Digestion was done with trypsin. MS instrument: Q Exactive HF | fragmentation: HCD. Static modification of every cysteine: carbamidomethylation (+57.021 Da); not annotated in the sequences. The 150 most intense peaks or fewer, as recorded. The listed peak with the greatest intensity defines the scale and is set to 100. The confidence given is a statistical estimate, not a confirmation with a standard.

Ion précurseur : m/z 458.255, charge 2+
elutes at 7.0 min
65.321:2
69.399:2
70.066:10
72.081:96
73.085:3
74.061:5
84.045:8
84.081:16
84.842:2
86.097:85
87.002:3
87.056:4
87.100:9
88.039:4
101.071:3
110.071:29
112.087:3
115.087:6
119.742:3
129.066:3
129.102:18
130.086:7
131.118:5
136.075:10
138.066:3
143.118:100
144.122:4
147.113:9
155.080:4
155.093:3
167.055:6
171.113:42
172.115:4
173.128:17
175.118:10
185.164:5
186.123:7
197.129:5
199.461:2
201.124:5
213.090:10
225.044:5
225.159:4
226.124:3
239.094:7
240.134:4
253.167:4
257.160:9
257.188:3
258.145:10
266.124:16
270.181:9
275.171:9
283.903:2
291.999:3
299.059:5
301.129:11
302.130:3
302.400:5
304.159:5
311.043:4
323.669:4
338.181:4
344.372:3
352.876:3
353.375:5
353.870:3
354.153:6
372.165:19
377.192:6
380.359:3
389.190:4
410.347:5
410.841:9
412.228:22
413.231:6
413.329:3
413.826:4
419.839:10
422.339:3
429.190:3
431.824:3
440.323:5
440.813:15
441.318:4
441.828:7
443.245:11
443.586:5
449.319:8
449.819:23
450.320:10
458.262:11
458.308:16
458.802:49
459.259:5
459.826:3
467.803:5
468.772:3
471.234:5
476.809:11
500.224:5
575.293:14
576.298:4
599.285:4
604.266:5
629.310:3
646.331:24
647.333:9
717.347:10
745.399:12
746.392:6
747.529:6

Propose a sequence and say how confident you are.
#1 GLVAYHQK [99%]

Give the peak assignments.
143.12 is a2 | 72.08 is immonium V | 86.10 is immonium L/I | 171.11 is b2 | 110.07 is immonium H | 646.33 is y5 | 412.23 is y3 | 372.17 is internal AYH | 129.10 is y1-H2O | 266.12 is internal HQ | 84.08 is immonium K-NH3 | 575.29 is y4 | 745.40 is y6 | 301.13 is internal YH | 258.15 is y2-NH3 | 136.08 is immonium Y | 647.33 is y5 M+1 | 87.10 is immonium L/I M+1 | 275.17 is y2 | 270.18 is b3 | 147.11 is y1 | 257.16 is y2-H2O | 84.05 is immonium Q-NH3 | 130.09 is y1-NH3 | 413.23 is y3 M+1 | 500.22 is internal AYHQ | 471.23 is internal VAYH | 144.12 is a2 M+1 | 576.30 is y4 M+1 | 323.67 is y5 2+ | 172.12 is b2 M+1 | 429.19 is internal YHQ | 101.07 is immonium Q | 302.13 is internal YH M+1 | 629.31 is y5-NH3 | 73.09 is immonium V M+1

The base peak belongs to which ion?
The peak at m/z 143.118 comes from a2, that is, the first 2 residues (GL), charge 1+, minus CO.